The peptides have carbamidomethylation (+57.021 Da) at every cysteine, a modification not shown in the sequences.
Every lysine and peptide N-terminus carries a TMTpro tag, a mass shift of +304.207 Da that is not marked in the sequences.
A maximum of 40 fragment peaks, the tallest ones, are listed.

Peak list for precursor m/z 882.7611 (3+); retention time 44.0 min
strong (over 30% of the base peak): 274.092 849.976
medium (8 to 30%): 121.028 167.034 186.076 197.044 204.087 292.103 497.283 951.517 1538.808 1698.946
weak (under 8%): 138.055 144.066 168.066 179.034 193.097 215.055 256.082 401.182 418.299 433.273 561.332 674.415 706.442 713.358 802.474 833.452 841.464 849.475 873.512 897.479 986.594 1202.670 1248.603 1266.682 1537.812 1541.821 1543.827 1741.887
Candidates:
* QQLQALS(+947.32)EPQPR 90%
Modifications: O-linked sugar of composition HexNAc1Hex1NeuAc2 on S7
Error: -0.0 ppm
From protein: Golgi membrane protein 1 (GOLM1, Q8NBJ4)
Location: 198-209
Taxon: Homo sapiens
Precursor neutral mass: 2645.261 Da
Order taken from the database: S7-E8, P9-R12
Ions assigned:
oxonium HexNAc fragment 138.055
oxonium HexNAc fragment 144.066
oxonium HexNAc-2H2O 168.066
oxonium HexNAc-H2O 186.076
oxonium HexNAc 204.087
oxonium NeuAc-H2O 274.092
oxonium NeuAc 292.103
b1+ 433.273
y4+ 497.283
b2+ 561.332
b3+ 674.415
y6+ 713.358
b4+ 802.474
Y0++ 849.976
b5+ 873.512
y8+ 897.479
Y1++ 951.517
b6+ 986.594
b8+ 1202.670
y11+ 1266.682
Y0+ 1698.946

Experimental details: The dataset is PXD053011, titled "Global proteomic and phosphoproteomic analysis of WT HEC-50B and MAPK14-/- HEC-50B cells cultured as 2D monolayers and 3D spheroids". This one is from Homo sapiens. Sample details: strain: HEC-50B; material: cells; time: 12 days culture; extract: phosphopeptides (Fe-NTA enrichment); mixed conditions: wild type and MAPK14 knockout, 2D monolayer and 3D spheroid; fraction: 2. The proteins were cleaved with trypsin. Instrument: Orbitrap Exploris 480 (fragmentation by HCD).